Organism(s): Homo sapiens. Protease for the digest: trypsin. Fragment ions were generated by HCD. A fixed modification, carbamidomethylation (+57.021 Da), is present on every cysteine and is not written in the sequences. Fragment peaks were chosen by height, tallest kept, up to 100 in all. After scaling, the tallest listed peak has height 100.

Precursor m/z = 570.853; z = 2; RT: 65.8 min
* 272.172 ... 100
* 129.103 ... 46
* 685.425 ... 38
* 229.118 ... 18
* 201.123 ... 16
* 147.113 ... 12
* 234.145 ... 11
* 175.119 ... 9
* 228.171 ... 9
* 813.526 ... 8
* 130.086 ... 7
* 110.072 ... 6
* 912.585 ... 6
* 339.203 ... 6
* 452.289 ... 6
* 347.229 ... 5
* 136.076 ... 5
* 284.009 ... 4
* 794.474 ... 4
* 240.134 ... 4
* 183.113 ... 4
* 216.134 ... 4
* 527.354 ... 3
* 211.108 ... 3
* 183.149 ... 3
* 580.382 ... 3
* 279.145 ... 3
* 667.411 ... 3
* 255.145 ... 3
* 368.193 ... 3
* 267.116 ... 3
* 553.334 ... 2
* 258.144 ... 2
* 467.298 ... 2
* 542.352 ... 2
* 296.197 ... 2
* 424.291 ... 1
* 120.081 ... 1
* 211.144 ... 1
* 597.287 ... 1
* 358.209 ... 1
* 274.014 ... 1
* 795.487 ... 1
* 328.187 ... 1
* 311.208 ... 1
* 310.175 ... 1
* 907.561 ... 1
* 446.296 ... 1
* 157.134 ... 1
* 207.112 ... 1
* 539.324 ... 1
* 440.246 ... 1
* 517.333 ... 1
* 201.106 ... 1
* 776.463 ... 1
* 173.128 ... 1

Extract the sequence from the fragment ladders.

From precursor m/z 570.853 and charge 2+, the neutral mass comes to 1139.691 Da.

y series, read from the C-terminus, beginning at water plus a proton (19.018):
y1 147.113: +128.095 = K
y2 234.145: +87.032 = S
y3 347.229: +113.084 = L/I
y4 446.296: +99.067 = V
y5 517.333: +71.037 = A
y7 685.425: +168.092 = a gap that may be A + P (this step gives no order)
y8 813.526: +128.101 = K
y9 912.585: +99.059 = V
From the final y ion to the full peptide (MH+): 228.11 = a gap that may be D + L/I, or E + V (this step gives no order)

The b ladder begins at 1.007 (a proton) and is read from the N-terminus:
b2 229.118: +228.111 = a gap that may be D + L/I, or E + V, or M + P (this step gives no order)
b3 328.187: +99.069 = V
b5 553.334: +225.147 = a gap that may be K + P (this step gives no order)
b ion 794.474: +241.140 = a gap that may be L/I + Q (this step gives no order)
b ion 907.561: +113.087 = L/I
Delta (MH+ - H2O - last b): 215.13 = a gap that may be K + S (this step gives no order)

From b 553.334, y 685.425 and the neutral mass: 97.05 = P
From b 553.334, y 517.333 and the neutral mass: 71.04 = A

Result: [228.111 Da]VKPAAVLSK, incomplete where a mass is shown. Each L may be isoleucine.

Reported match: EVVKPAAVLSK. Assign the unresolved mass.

EV weighs 228.111, for the gap of 228.111.
Total: 1139.691 Da calculated, 1139.691 Da from the precursor.

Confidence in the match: very strong
Annotation: 129.10 (y1-H2O), 130.09 (y1-NH3), 147.11 (y1), 201.12 (a2), 211.11 (b2-H2O), 216.13 (y2-H2O), 229.12 (b2), 234.15 (y2), 240.13 (internal PAA), 310.18 (b3-H2O), 328.19 (b3), 339.20 (b7-H2O++), 347.23 (y3), 424.29 (internal VVKP), 446.30 (y4), 452.29 (internal PAAVL), 517.33 (y5), 553.33 (b5), 667.41 (y7-H2O), 685.43 (y7), 776.46 (b8-H2O), 794.47 (b8), 813.53 (y8), 907.56 (b9), 912.59 (y9)